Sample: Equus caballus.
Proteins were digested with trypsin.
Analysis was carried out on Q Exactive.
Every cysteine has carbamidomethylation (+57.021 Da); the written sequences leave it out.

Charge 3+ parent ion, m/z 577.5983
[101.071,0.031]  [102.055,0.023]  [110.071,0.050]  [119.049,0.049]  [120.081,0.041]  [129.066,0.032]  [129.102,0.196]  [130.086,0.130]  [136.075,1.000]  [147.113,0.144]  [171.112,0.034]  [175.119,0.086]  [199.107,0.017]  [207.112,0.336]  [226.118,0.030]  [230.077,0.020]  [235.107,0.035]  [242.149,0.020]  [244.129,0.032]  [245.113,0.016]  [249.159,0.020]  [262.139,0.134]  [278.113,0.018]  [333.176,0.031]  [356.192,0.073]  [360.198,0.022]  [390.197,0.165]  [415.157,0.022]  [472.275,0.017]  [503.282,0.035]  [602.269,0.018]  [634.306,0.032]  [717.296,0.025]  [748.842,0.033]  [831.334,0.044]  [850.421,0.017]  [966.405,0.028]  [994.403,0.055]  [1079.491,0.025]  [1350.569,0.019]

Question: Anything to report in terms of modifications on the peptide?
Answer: No, nothing to report.

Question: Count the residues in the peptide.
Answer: It contains 15 residues.

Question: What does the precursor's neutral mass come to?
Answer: Evaluating 3 × (m/z − 1.00728) gives 1729.773 Da.

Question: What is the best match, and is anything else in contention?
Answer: {"AYNDMREANYIGADK": 0.98}

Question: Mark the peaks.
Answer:
| m/z | ion |
|---|---|
| 136.075 | Imm-Y |
| 207.112 | a2 |
| 129.102 | y1-18 |
| 390.197 | y4 |
| 147.113 | y1 |
| 262.139 | y2 |
| 130.086 | y1-17 |
| 235.107 | b2 |
| 503.282 | y5 |
| 171.112 | int. IG |
| 748.842 | y13^2 |
| 129.066 | int. GA |
| 634.306 | y11^2 |
| 244.129 | y2-18 |
| 333.176 | y3 |
| 101.071 | int. GA-28 |
| 102.055 | Imm-E |
| 230.077 | int. ND |
| 242.149 | int. IGA |
| 278.113 | int. YN |
| 245.113 | y2-17 |

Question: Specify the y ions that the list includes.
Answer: y1, y2, y3, y4, y5, y11 and y13.

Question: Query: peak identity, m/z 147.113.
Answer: m/z 147.113 is identified as y1, representing the last residue (K), charge 1+.

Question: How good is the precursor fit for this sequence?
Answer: The deviation from the calculated m/z of 577.5983 is +0.1 ppm.

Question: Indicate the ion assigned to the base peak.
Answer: The ion at m/z 136.075 is Imm-Y, corresponding to the immonium ion of tyrosine.